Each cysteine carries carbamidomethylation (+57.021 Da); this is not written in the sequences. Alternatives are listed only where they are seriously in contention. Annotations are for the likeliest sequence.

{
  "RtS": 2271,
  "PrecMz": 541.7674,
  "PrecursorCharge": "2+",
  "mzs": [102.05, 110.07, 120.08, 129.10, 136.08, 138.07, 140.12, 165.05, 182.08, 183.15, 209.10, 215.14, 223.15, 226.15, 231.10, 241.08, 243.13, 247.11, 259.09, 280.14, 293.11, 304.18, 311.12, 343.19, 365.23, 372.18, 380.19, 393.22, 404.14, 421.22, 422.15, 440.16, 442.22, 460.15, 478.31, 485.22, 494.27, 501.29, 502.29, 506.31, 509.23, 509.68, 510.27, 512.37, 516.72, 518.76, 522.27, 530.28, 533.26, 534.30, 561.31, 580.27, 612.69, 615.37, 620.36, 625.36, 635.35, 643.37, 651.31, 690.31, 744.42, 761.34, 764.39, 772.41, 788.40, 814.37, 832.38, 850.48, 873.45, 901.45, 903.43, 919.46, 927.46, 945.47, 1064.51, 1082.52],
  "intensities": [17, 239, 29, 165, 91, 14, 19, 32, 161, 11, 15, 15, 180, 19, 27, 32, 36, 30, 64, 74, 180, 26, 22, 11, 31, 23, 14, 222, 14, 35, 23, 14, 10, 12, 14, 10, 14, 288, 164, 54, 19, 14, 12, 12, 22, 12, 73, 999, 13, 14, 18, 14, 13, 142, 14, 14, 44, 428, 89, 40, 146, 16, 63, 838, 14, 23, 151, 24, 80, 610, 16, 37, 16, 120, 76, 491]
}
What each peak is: b5+ (530.28) | b7+ (772.41) | b8+ (901.45) | parent+ (1082.52) | b6+ (643.37) | H immonium (110.07) | b4+ (393.22) | a2+ (223.15) | y2-H2O+ (293.11) | a5+ (502.29) | y1+ (182.08) | y7+ (832.38) | a7+ (744.42) | a6+ (615.37) | y8+ (945.47) | Y immonium (136.08) | a8+ (873.45) | internal AAH (280.14) | internal EE (259.09) | y5+ (690.31) | internal IE (243.13) | internal EE-H2O (241.08) | a4+ (365.23) | internal EE-CO (231.10) | b3-H2O+ (304.18) | y7-H2O+ (814.37) | y3-H2O+ (422.15) | internal IEE (372.18) | y2+ (311.12) | internal HIEE (509.23) | E immonium (102.05) | y8-H2O+ (927.46) | y6+ (761.34) | internal AH (209.10) | internal IE-CO (215.14) | y3+ (440.16) | b6-H2O+ (625.36) | internal HIE (380.19) | b8-H2O++ (442.22)
What it could be:
  HLAAHIEEY [99%]
Modified residues: none | Theoretical neutral mass: 1081.5193 Da | Precursor mass error: +0.9 ppm | Cleavages seen: 8 of 8 | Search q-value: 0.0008 | Protein match: Type II inositol 1,4,5-trisphosphate 5-phosphatase (INPP5B, P32019) | Protein positions: 480-488 | Precursor neutral mass: 1081.520 Da

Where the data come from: Conditions of this sample: organism: Homo sapiens infected with Mycobacterium bovis BCG; strain: THP-1; material: macrophage-like cells (PMA-differentiated); treatment: infection with BCG-GFP; extract: HLA class I-bound peptides (W6/32 immunoprecipitation); fraction: pooled even HPLC fractions. The samples were not digested with a protease. Run on Orbitrap Fusion Lumos.